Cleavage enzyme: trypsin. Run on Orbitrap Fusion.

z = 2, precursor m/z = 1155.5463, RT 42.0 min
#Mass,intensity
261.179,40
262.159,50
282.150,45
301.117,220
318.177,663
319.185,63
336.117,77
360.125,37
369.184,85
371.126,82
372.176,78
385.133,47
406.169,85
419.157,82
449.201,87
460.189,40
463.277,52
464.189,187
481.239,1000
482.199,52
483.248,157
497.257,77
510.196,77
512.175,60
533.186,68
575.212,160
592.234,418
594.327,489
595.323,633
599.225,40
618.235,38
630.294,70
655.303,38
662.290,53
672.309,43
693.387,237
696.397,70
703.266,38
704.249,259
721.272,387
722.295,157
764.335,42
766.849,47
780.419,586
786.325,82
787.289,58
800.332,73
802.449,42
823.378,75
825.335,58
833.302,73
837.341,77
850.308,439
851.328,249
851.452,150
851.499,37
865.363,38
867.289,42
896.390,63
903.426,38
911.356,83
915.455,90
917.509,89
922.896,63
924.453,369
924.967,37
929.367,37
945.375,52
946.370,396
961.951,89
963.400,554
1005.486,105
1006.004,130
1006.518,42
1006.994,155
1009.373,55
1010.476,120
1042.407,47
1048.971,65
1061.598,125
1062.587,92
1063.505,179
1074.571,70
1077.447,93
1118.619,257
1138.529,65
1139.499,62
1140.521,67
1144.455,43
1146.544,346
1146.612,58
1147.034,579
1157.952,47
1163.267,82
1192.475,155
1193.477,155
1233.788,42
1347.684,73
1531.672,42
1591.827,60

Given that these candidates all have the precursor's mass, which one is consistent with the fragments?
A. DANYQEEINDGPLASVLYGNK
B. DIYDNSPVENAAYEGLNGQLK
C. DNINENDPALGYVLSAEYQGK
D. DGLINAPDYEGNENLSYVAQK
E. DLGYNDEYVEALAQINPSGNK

A.

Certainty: confident, 99%
Matched peaks: 301.117: b(3); 318.177: y(3); 372.176: internal EEI; 406.169: internal NYQ; 481.239: y(4); 575.212: b(5)-NH3; 592.234: b(5); 594.327: y(5); 693.387: y(6); 703.266: b(6)-H2O; 704.249: b(6)-NH3; 721.272: b(6); 780.419: y(7); 833.302: b(7)-NH3; 850.308: b(7); 851.452: y(8); 915.455: y(17)-NH3++; 946.370: b(8)-NH3; 963.400: b(8); 1005.486: y(18)++; 1061.598: y(10); 1077.447: b(9); 1118.619: y(11); 1146.544: p-H2O++; 1147.034: p-NH3++; 1192.475: b(10); 1193.477: b(10) iso1; 1347.684: y(13)